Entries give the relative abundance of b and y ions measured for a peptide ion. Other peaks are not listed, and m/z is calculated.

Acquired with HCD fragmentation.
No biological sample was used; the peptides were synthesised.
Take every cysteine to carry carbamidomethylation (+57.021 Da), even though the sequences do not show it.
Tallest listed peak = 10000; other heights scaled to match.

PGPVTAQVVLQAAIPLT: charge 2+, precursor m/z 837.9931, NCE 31
{120.07, 100} y1
{233.15, 835} y2
{330.20, 10000} y3
{351.20, 654} b4
{443.29, 386} y4
{452.25, 296} b5
{523.29, 419} b6
{651.35, 1026} b7
{750.41, 2124} b8
{849.48, 2744} b9
{962.57, 1532} b10
{1090.63, 1057} b11
{1161.66, 1118} b12
{1232.70, 2913} b13
{1345.78, 1530} b14

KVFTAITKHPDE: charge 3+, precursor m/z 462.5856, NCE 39
{148.06, 4579} y1
{228.17, 1014} b2
{263.09, 3258} y2
{360.14, 10000} y3
{363.67, 819} y6(2+)
{375.24, 877} b3
{476.29, 1261} b4
{497.20, 5132} y4
{506.26, 628} y9(2+)
{547.32, 2823} b5
{625.29, 1242} y5
{726.34, 3946} y6
{839.43, 1330} y7
{910.46, 1084} y8
{1011.51, 686} y9

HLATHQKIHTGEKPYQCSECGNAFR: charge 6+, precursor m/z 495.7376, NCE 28
{175.12, 3672} y1
{197.12, 926} y3(2+)
{251.15, 1490} b2
{280.65, 342} b5(2+)
{322.19, 8091} y2
{344.68, 504} b6(2+)
{356.20, 345} b9(3+)
{362.66, 687} y6(2+)
{389.88, 540} b10(3+)
{393.22, 10000} y3
{494.60, 983} b13(3+)
{507.27, 8066} y4
{533.80, 1705} b9(2+)
{564.29, 6504} y5
{581.31, 679} b15(3+)
{624.00, 1541} b16(3+)
{677.34, 3413} b17(3+)
{677.35, 3413} b12(2+)
{706.35, 2764} b18(3+)
{724.32, 1418} y6
{749.36, 2964} b19(3+)

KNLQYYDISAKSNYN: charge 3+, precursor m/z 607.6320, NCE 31
{133.06, 10000} y1
{243.15, 726} b2
{296.12, 1794} y2
{313.15, 355} y5(2+)
{356.23, 1053} b3
{463.22, 1231} b7(2+)
{484.29, 2615} b4
{497.20, 423} y4
{563.28, 249} b9(2+)
{598.80, 1631} b10(2+)
{625.29, 2094} y5
{647.35, 5107} b5
{696.33, 2896} y6
{706.36, 180} b12(2+)
{763.39, 1366} b13(2+)
{783.36, 7632} y7
{810.41, 1113} b6
{844.92, 411} b14(2+)
{896.45, 848} y8
{925.44, 8843} b7
{1011.47, 1005} y9
{1038.53, 1126} b8
{1125.56, 288} b9
{1196.59, 504} b10

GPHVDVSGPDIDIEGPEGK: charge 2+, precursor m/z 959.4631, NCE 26
{155.08, 93} b2
{204.13, 693} y2
{292.14, 1958} b3
{391.21, 3091} b4
{430.23, 691} y4
{487.25, 2649} y5
{506.24, 1935} b5
{595.28, 81} b12(2+)
{605.30, 4092} b6
{616.29, 1256} y6
{692.34, 2311} b7
{729.38, 1520} y7
{749.36, 1405} b8
{844.40, 1136} y8
{857.90, 346} b17(2+)
{882.43, 10000} y17(2+)
{886.41, 273} b18(2+)
{930.95, 375} y18(2+)
{957.49, 1298} y9
{961.44, 880} b10
{1074.52, 820} b11
{1169.57, 1558} y11
{1189.55, 922} b12
{1226.59, 2610} y12
{1302.63, 574} b13
{1313.62, 4233} y13
{1412.69, 1307} y14
{1431.68, 1107} b14
{1488.70, 367} b15
{1527.72, 2076} y15
{1626.79, 564} y16
{1714.79, 125} b17